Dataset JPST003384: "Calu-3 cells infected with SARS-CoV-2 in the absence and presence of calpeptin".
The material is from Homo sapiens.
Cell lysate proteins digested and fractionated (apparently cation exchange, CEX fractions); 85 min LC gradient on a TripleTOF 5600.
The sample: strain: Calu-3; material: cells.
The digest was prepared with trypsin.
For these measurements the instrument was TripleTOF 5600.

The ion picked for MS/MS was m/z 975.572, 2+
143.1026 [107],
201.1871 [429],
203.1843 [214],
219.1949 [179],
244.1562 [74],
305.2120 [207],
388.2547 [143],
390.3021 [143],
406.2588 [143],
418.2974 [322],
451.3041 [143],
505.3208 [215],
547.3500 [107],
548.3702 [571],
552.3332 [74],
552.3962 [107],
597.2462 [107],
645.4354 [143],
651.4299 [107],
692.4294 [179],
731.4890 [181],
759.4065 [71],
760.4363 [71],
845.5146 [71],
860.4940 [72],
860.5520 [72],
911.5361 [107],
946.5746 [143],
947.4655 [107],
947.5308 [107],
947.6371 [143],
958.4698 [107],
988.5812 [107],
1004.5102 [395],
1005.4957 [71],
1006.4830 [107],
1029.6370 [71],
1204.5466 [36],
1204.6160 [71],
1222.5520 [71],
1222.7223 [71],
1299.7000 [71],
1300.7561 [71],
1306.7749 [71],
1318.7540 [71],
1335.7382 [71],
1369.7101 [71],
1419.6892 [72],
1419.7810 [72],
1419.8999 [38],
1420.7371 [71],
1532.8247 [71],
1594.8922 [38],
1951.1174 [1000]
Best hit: [+304.2054]-LLNDEDPVVVTK[+304.2054]
Match confidence: 0.99
Modified residues: an iTRAQ 8-plex tag on the N-terminus and an iTRAQ 8-plex tag on K12 | Cleavages seen: 6 of 11 | Source protein: Junction plakoglobin (JUP, P14923) | Taxon: Homo sapiens | Measured neutral mass: 1949.129 Da | Order not shown by the fragments: E5-D6, P7-V9, V10-K12
Labelled peaks:
* 305.2120 = whole tag
* 390.3021 = a1
* 418.2974 = b1
* 645.4354 = b3
* 651.4299 = y3
* 760.4363 = b4
* 1004.5102 = b6
* 1299.7000 = b9
* 1419.7810 = y10
* 1532.8247 = y11